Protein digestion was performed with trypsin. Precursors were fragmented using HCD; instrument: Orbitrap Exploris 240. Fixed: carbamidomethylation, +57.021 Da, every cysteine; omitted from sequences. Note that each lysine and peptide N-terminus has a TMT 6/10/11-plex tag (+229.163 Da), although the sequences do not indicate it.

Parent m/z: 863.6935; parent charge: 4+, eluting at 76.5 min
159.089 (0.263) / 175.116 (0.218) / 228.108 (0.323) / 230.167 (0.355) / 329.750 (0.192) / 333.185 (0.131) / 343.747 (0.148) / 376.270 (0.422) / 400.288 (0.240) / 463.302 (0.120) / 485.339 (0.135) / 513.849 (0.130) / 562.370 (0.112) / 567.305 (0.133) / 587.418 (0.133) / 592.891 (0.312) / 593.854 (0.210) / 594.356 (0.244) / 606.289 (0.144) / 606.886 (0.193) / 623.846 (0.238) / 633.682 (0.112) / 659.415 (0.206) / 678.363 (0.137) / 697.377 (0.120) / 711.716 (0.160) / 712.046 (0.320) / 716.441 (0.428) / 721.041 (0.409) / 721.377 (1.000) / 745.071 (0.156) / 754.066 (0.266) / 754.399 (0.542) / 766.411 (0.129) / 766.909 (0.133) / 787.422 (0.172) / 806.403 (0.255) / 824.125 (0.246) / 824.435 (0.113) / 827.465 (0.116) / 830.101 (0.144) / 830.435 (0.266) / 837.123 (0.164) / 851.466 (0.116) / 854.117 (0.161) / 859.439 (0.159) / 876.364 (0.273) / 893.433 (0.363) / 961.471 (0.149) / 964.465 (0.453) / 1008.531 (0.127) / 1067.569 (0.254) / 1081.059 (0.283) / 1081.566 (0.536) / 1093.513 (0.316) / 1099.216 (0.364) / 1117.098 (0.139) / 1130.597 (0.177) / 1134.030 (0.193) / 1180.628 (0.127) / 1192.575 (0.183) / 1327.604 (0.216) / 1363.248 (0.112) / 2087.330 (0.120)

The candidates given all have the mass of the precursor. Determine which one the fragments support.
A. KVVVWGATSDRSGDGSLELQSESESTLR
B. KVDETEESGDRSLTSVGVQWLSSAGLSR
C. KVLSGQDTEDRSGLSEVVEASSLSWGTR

Answer C: KVLSGQDTEDRSGLSEVVEASSLSWGTR. The b and y ions that match come to 3 for A, 3 for B and 18 for C.

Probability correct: 0.99
Ion assignments: 159.089 [W immonium]; 175.116 [y1]; 230.167 [tag ion]; 333.185 [y3]; 343.747 [b2++]; 400.288 [b3++]; 587.418 [b1]; 593.854 [b7++]; 594.356 [b7++ iso1]; 606.289 [y5]; 721.041 [b16+++]; 721.377 [b16+++ iso1]; 754.066 [b17+++]; 754.399 [b17+++ iso1]; 766.411 [b10++]; 766.909 [b10++ iso1]; 806.403 [y7]; 830.101 [b19+++]; 830.435 [b19+++ iso1]; 859.439 [precursor-NH3++++]; 893.433 [y8]; 964.465 [y9]; 1081.059 [b16++]; 1081.566 [b16++ iso1]; 1093.513 [y10]; 1130.597 [b17++]; 1192.575 [y11]